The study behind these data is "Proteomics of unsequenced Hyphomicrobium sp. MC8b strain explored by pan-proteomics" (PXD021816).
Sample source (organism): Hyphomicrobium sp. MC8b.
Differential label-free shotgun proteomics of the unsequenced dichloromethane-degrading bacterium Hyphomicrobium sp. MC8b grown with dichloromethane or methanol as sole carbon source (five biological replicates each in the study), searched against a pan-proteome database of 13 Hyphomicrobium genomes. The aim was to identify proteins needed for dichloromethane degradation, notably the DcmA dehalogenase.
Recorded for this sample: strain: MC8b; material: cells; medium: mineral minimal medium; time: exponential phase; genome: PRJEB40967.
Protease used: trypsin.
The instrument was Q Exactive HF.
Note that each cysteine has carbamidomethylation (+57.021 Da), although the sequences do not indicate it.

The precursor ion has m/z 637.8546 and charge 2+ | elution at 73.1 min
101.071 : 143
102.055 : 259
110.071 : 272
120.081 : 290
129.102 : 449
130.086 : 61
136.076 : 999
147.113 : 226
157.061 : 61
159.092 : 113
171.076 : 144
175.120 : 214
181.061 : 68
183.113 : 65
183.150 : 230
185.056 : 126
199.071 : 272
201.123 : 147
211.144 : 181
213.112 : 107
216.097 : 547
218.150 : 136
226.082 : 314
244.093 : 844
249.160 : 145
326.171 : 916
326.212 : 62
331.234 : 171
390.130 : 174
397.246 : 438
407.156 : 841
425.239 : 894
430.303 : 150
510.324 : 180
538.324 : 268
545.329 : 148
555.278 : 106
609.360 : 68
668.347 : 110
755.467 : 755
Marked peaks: y_1 147.11, y_2 218.15, y_3 331.23, y_4 430.30, y_5 545.33, y_7 755.47, b_2 244.09, b_3 407.16, y_1-H2O 129.10, y_1-NH3 130.09, y_2-NH3 201.12, b_2-H2O 226.08, b_3-NH3 390.13, a_2 216.10, internal IP-CO 183.15, internal IP 211.14, internal PLD 326.17, internal PLDV 425.24, internal PLDVI 538.32, internal PLDVIA 609.36, immonium E 102.06, immonium Y 136.08
Suggested sequence: NEYIPLDVIAK [99%]
Modified residues: none; Elemental formula: C59H95N13O18; Precursor mass error: +2.2 ppm; Explained intensity: 75%; Bond coverage: 8 of 10